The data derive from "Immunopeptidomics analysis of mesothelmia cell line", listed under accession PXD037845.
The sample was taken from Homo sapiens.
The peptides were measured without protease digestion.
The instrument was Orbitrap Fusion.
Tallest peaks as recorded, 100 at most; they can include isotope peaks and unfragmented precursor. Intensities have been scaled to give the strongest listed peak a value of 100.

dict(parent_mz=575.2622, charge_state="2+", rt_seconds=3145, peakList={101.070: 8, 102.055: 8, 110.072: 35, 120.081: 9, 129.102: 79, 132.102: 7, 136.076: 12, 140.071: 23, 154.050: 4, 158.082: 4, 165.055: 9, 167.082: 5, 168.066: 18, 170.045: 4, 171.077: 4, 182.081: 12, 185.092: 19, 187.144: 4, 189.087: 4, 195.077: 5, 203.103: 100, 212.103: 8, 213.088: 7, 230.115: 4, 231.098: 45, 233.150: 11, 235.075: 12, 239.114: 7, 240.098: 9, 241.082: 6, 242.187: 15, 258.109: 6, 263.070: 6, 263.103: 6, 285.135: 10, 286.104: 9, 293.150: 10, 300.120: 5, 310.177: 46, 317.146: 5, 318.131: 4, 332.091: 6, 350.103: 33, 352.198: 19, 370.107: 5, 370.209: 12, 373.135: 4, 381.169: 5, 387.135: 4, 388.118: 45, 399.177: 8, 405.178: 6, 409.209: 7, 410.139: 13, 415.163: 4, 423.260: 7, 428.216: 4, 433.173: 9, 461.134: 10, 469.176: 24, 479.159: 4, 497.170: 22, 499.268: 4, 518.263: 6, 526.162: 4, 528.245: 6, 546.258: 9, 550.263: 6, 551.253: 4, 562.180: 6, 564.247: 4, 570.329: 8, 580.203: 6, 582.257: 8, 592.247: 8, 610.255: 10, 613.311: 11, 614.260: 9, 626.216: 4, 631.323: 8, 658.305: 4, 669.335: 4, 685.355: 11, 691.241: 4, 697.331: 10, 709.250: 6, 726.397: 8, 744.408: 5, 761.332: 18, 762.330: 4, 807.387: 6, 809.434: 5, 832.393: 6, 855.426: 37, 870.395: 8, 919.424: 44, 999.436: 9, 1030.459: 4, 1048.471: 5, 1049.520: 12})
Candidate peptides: {"TESM(+15.99)DFLKY": "99%"}
Molecular formula: C51H76N10O18S; Monoisotopic mass: 1148.5060 Da; Precursor mass error: +3.4 ppm; Cleavages seen: 8 of 8; Protein: Nardilysin (NRDC, O43847); Location: 868-876; Neutral mass: 1148.510 Da
Matched peaks:
182.081	y1
310.177	y2
423.260	y3
570.329	y4
685.355	y5
832.393	y6
919.424	y7
1048.471	y8
231.098	b2
318.131	b3
293.150	y2-NH3
855.426	y7-CH4SO
1030.459	y8-H2O
213.088	b2-H2O
300.120	b3-H2O
562.180	b5-H2O
709.250	b6-H2O
203.103	a2
332.091	internal-SM(+15.99)D-H2O
350.103	internal-SM(+15.99)D
410.139	internal-M(+15.99)DF
497.170	internal-SM(+15.99)DF
102.055	immonium E
120.081	immonium F
136.076	immonium Y